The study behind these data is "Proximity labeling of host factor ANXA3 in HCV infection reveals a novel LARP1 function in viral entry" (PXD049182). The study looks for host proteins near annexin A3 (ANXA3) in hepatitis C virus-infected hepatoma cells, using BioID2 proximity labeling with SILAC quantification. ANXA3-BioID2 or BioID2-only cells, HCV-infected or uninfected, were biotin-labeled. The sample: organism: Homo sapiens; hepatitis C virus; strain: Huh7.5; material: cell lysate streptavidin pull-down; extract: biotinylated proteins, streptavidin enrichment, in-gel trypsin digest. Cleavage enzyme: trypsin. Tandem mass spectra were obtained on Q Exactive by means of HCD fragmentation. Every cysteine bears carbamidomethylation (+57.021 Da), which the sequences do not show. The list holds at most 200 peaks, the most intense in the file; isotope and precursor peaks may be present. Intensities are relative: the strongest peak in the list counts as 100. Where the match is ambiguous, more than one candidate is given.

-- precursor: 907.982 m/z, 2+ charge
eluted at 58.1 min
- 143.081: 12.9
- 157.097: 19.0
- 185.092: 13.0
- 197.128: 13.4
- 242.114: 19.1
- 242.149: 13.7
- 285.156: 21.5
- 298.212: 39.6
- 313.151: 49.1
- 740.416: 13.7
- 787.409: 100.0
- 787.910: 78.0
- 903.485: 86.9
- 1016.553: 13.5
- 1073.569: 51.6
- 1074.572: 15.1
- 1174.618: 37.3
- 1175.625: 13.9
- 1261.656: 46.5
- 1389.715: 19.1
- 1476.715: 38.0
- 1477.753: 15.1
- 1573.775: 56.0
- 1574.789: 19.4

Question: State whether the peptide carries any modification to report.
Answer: Yes. To report: a heavy SILAC label on R18.

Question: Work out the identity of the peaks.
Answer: 298.212 -> y2+, 740.416 -> y6+, 903.485 -> y7+, 1016.553 -> y8+, 1073.569 -> y9+, 1174.618 -> y10+, 1261.656 -> y11+, 1389.715 -> y13+, 1573.775 -> y15+, 787.409 -> y15++, 143.081 -> b2+, 242.149 -> b3+, 157.097 -> internal-PS-CO, 185.092 -> internal-PS, 197.128 -> internal-VP, 242.114 -> internal-PSG, 313.151 -> internal-PSGA, 787.910 -> y15++ M+1, 1074.572 -> y9+ M+1, 1175.625 -> y10+ M+1, 1574.789 -> y15+ M+1

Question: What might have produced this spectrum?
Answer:
- AAVPSGASTGIYEALELR[+10.0083] | 99%

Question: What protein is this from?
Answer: Gamma-enolase (ENO2, P09104, Homo sapiens), residues 33 to 50; the same sequence is also encoded elsewhere (other genes: 2).

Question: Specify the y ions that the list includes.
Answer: y2, y6, y7, y8, y9, y10, y11, y13 and y15.